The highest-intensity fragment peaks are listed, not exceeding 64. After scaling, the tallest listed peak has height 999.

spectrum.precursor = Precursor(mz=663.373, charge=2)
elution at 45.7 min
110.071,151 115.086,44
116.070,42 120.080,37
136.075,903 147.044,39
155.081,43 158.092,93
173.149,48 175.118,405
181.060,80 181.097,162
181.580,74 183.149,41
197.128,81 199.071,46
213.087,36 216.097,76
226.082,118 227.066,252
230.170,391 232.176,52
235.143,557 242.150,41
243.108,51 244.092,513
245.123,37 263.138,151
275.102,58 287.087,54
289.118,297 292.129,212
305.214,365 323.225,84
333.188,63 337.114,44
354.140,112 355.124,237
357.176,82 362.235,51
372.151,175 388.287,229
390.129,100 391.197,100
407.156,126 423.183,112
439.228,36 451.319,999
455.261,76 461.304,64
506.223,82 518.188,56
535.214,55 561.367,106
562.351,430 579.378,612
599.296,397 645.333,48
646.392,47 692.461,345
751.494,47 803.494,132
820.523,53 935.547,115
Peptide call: VYQDQLQK(+304.21) (99%)
PTMs: a TMTpro tag on K8
Elemental formula: C53[13C]7H97N13[15N]2O18
Interpreted peaks: 136.075 is Y immonium | 216.097 is QD-CO internal | 235.143 is a2 | 242.150 is QL internal | 244.092 is QD internal | 263.138 is b2 | 292.129 is YQ internal | 305.214 is tag ion | 357.176 is DQL internal | 372.151 is QDQ internal | 391.197 is b3 | 407.156 is YQD internal | 451.319 is y1 | 506.223 is b4 | 535.214 is YQDQ internal | 561.367 is y2-H2O | 562.351 is y2-NH3 | 579.378 is y2 | 692.461 is y3 | 803.494 is y4-NH3 | 820.523 is y4 | 935.547 is y5

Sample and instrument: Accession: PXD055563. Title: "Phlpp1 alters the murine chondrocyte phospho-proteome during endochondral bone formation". Sample organism: Mus musculus. Sample conditions: material: chondrocytes; extract: total protein (unenriched); fraction: 06. For digestion, trypsin was used. These spectra were measured on Orbitrap Fusion Lumos.